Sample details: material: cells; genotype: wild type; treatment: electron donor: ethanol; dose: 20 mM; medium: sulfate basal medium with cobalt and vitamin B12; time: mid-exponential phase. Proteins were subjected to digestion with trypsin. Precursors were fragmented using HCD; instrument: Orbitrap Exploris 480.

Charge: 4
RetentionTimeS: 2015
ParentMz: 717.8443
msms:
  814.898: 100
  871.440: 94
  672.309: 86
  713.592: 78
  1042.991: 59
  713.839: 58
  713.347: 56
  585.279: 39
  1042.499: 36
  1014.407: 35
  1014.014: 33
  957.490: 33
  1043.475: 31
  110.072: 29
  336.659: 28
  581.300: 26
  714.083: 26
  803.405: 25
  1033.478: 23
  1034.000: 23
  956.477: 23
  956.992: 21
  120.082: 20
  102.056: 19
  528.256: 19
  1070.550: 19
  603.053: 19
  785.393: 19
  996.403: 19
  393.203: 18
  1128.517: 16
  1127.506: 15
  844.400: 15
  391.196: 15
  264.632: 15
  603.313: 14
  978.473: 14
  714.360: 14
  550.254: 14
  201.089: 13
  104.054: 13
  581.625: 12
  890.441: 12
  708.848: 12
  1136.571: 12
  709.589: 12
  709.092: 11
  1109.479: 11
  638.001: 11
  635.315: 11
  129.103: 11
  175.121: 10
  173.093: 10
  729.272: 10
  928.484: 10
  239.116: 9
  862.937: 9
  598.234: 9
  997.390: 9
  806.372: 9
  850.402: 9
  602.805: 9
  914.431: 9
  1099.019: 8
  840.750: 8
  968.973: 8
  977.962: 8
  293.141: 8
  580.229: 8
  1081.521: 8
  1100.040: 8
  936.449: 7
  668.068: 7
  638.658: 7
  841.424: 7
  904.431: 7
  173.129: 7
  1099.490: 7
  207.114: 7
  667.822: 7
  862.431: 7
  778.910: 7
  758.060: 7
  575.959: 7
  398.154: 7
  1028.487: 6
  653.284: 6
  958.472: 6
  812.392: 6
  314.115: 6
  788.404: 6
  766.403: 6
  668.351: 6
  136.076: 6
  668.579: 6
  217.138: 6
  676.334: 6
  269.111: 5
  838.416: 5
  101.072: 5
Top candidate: EAMEHMLDGILGQRPEFEISGHSER
Match probability: 0.99
PTMs: none | Formula: C121H190N36O41S2 | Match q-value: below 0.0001 | Order not fixed by the main ion series: E1-A2, M3-E4, G12-E16, S23-E24
Peak annotations: 101.072 is imm Q, 102.056 is a(1), 104.054 is imm M, 110.072 is imm H, 120.082 is imm F, 173.093 is a(2), 175.121 is y(1), 201.089 is b(2), 264.632 is y(4)++, 293.141 is y(5)++, 314.115 is b(3)-H2O, 336.659 is y(6)++, 391.196 is y(3), 393.203 is y(7)++, 398.154 is int MEH, 528.256 is y(4), 580.229 is b(5)-H2O, 581.300 is y(15)+++, 585.279 is y(5), 598.234 is b(5), 638.001 is y(17)+++, 667.822 is y(23)++++, 668.068 is y(23)++++ iso1, 672.309 is y(6), 676.334 is y(18)+++, 713.347 is precursor-H2O++++, 713.592 is precursor-NH3++++, 713.839 is y(12)-NH3++, 729.272 is b(6), 785.393 is y(7), 803.405 is y(21)+++, 806.372 is y(14)-NH3++, 814.898 is y(14)++, 862.431 is y(15)-H2O++, 862.937 is y(15)-NH3++, 871.440 is y(15)++, 904.431 is b(16)++, 914.431 is y(8), 956.477 is y(17)++, 968.973 is b(17)-H2O++, 977.962 is b(17)++, 996.403 is b(9)-H2O, 1014.014 is y(18)++, 1014.407 is b(9), 1033.478 is b(18)-H2O++, 1042.499 is b(18)++, 1070.550 is y(19)++, 1099.019 is b(19)++, 1109.479 is b(10)-H2O, 1127.506 is b(10), 1128.517 is b(10) iso1